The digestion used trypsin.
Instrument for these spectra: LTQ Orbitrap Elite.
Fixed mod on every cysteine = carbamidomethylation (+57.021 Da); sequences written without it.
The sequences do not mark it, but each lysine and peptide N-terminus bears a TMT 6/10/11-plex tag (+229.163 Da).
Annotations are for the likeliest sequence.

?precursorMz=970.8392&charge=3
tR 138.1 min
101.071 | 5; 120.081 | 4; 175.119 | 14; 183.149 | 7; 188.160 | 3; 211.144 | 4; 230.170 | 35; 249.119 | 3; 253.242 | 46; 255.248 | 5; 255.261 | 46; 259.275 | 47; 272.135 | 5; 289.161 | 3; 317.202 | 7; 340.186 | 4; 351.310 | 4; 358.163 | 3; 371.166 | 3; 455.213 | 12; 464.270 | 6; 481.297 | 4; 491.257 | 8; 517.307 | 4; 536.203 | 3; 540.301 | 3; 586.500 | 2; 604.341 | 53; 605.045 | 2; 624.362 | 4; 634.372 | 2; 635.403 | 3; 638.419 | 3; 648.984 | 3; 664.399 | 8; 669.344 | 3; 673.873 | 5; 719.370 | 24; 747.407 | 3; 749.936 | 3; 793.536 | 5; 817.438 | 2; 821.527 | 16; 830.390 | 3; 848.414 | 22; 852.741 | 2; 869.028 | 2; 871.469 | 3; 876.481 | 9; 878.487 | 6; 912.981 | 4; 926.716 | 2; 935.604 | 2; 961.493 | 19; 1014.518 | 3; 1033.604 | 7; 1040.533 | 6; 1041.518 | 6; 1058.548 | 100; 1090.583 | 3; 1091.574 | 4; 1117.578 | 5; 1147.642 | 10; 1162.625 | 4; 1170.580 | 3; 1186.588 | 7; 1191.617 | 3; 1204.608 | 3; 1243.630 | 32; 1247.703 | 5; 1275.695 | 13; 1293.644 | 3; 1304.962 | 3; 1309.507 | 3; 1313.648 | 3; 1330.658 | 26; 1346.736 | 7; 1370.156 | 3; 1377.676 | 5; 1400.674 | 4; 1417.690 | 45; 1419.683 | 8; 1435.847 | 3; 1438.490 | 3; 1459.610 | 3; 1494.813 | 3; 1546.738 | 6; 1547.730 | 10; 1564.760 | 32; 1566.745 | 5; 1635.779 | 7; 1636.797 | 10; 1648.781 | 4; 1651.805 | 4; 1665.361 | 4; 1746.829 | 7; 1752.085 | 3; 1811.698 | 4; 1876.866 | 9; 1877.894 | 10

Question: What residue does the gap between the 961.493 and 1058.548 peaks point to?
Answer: Difference 97.055, in line with proline (P) (residue mass 97.053).

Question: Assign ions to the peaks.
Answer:
mz,ion
175.119,y1
289.161,y2
491.257,y4
604.341,y5
719.370,y6
848.414,y7
961.493,y8
1058.548,y9
1243.630,y11
1330.658,y12
1417.690,y13
1564.760,y14
1635.779,y15
1877.894,y17
317.202,b1
464.270,b2
821.527,b3
1033.604,b5
517.307,b5 2+
1147.642,b6
1275.695,b7
1346.736,b8
673.873,b8 2+
747.407,b9 2+
272.135,y2-NH3
830.390,y7-H2O
1040.533,y9-H2O
1041.518,y9-NH3
1400.674,y13-NH3
1546.738,y14-H2O
1547.730,y14-NH3
1746.829,y16-NH3
793.536,a3
183.149,internal PL-CO
211.144,internal PL
340.186,internal PLE
358.163,internal LED
455.213,internal PLED
669.344,internal PLEDLT
101.071,Imm-Q
120.081,Imm-F
230.170,tag ion

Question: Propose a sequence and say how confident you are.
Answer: SFKPDNQAFSSGQPLEDLTTNR - 0.99

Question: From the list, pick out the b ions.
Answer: b1, b2, b3, b5, b6, b7, b8 and b9.

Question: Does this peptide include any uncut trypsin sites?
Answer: There are none.

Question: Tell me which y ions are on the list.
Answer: y1, y2, y4, y5, y6, y7, y8, y9, y11, y12, y13, y14, y15 and y17.

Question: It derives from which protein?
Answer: Uncharacterized protein (MGAL_10B021404, A0A8B6H4Z9), residues 250 to 271.